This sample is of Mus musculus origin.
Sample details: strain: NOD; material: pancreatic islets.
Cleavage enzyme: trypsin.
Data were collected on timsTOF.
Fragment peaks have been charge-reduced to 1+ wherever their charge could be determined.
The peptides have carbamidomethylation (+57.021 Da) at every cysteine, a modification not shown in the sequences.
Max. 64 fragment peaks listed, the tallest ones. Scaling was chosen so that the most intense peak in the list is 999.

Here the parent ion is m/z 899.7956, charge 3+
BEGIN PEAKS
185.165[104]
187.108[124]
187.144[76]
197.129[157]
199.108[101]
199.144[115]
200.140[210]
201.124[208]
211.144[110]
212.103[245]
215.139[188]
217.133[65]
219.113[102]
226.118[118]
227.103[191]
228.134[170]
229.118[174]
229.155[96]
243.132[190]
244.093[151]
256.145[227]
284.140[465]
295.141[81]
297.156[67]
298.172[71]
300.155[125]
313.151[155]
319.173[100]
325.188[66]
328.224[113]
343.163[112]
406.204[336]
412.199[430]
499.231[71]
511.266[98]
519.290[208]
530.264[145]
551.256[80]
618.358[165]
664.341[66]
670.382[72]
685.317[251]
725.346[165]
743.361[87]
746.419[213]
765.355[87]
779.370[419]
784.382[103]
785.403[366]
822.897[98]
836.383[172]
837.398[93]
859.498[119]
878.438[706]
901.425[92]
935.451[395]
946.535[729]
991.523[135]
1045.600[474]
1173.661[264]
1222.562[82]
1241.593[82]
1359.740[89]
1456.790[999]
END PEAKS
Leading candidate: VVGGQ[Deamidated]EATPNTWPWQVSLQVLSSGR 0.80 / VVGGQEATPNTWPWQVSLQVLSSGR via the M+1 peak 0.05
Species: Mus musculus
Measured neutral mass: 2696.365 Da
Fragment matches (first sequence):
199.144: b2
244.093: internal GGQ[Deamidated]
295.141: internal TPN-18
313.151: internal TPN
319.173: y3
343.163: internal VGGQ[Deamidated]
406.204: y4
412.199: internal PWQ
499.231: internal PNTW
511.266: internal PWQV
519.290: y5
618.358: y6
725.346: b8-18
743.361: b8
746.419: y7
859.498: y8
946.535: y9
1045.600: y10
1173.661: y11
1241.593: b12
1359.740: y12
1456.790: y13